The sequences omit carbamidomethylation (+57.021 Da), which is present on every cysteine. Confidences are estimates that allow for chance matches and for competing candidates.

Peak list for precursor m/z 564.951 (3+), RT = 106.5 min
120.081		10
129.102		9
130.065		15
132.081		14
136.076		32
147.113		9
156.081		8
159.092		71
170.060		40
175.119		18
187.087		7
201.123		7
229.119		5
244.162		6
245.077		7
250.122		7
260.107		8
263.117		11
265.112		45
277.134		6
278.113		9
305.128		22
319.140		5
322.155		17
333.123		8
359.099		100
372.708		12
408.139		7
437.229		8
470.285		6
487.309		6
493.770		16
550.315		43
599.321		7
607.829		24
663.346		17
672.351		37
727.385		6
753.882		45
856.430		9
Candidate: WYEDLLEQEGVRR (prob. 0.99)
Theoretical neutral mass: 1691.8267 Da; Cleavages seen: 9 of 12; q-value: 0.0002; Residues whose order the peaks leave open: Q8-E9, G10-R12
Peak annotations:
  159.092 immonium W
  753.882 y12++
  550.315 y9++
  672.351 y11++
  136.076 immonium Y
  607.829 y10++
  175.119 y1
  322.155 a2
  663.346 y11-H2O++
  493.770 y8++
  372.708 y6++
  856.430 y7-NH3
  437.229 y7++
  245.077 int(ED)
  408.139 int(YED)
  201.123 int(DL-CO)
  599.321 y5-NH3
  727.385 y6-NH3
  470.285 y4-NH3
  487.309 y4
  244.162 y4++
  229.119 int(DL)

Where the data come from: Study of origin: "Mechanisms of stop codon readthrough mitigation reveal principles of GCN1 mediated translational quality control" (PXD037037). Species in the dataset: Caenorhabditis elegans and Homo sapiens. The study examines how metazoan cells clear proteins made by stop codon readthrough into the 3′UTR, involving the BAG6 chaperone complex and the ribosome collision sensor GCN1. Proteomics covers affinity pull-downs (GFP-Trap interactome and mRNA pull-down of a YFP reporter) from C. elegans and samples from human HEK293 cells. Digestion of the proteins employed trypsin. For these measurements the instrument was Q Exactive HF and fragmentation was done by HCD.